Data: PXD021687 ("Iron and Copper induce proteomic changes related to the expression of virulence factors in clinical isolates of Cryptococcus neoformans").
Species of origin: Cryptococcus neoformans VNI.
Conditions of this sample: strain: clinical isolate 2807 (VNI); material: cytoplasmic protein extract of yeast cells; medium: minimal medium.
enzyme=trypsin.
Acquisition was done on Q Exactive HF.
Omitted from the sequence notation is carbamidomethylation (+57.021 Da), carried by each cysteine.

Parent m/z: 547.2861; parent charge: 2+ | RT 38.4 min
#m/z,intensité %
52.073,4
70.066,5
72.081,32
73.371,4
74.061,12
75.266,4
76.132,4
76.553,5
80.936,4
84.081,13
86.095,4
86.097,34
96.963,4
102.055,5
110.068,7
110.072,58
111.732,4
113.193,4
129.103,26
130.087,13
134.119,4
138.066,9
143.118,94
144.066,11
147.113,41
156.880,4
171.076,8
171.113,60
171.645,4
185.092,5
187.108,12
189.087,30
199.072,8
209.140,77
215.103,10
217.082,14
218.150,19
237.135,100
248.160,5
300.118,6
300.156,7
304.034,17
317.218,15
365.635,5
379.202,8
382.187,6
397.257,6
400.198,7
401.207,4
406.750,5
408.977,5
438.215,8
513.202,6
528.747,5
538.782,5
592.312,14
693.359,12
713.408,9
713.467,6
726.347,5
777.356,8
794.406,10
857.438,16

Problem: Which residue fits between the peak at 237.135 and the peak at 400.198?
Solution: The residue mass of tyrosine (Y) is 163.063, which matches the gap of 163.063.

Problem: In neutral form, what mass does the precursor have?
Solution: Subtract 1.00728 from the m/z and multiply the result by 2: 1092.558 Da.

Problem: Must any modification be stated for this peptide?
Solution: Modifications to report: none.

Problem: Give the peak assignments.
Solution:
| m/z | ion |
|---|---|
| 147.113 | y1 |
| 218.150 | y2 |
| 317.218 | y3 |
| 857.438 | y7 |
| 237.135 | b2 |
| 400.198 | b3 |
| 777.356 | b6 |
| 129.103 | y1-H2O |
| 130.087 | y1-NH3 |
| 382.187 | b3-H2O |
| 209.140 | a2 |
| 143.118 | internal-VA-CO |
| 171.113 | internal-VA |
| 187.108 | internal-DV-CO |
| 215.103 | internal-DV |
| 72.081 | V immonium |
| 84.081 | K-NH3 immonium |
| 110.072 | H immonium |

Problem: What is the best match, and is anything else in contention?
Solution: HVYVYDVAK, probability 0.99

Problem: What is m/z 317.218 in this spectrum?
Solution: At m/z 317.218: y3, corresponding to the last 3 residues (VAK), charge 1+.